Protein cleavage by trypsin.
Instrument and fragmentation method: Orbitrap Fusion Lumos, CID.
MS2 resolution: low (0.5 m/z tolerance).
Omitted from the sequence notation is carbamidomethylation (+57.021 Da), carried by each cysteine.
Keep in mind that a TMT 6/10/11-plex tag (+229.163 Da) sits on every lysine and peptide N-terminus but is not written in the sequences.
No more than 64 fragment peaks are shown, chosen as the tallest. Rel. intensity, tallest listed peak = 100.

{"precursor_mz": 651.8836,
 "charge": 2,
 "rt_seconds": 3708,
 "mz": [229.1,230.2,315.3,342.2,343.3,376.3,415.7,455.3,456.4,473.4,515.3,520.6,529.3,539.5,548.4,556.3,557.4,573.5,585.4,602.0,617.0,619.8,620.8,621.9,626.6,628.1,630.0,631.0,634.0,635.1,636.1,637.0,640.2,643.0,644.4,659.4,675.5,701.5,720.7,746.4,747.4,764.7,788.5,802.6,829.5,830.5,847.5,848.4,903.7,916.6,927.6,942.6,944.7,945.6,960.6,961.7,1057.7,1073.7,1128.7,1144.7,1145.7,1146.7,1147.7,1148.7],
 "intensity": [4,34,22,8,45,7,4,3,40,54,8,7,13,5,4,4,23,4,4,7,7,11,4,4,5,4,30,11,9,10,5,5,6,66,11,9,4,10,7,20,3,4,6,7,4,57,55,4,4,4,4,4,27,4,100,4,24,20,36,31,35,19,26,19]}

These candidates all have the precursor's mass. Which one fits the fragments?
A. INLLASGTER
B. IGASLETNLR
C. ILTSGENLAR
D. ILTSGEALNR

ILTSGENLAR, choice C. Matched ions (b and y): 4 for A, 4 for B, 15 for C and 13 for D.

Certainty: secure, 99%
Marked peaks: y2-NH3 = 229.1 | a1 = 315.3 | y3-NH3 = 342.2 | b1 = 343.3 | y4-H2O = 455.3 | b2 = 456.4 | y4 = 473.4 | a3 = 529.3 | b3-H2O = 539.5 | b3 = 557.4 | y5-NH3 = 585.4 | b4-H2O = 626.6 | prec-H2O^2 = 643.0 | b4 = 644.4 | y6 = 659.4 | b5 = 701.5 | y7 = 746.4 | y7+i = 747.4 | a6 = 802.6 | y8-H2O = 829.5 | b6 = 830.5 | y8 = 847.5 | y8+i = 848.4 | a7 = 916.6 | b7-NH3 = 927.6 | y9-H2O = 942.6 | b7 = 944.7 | b7+i = 945.6 | y9 = 960.6 | y9+i = 961.7 | b8 = 1057.7 | b9 = 1128.7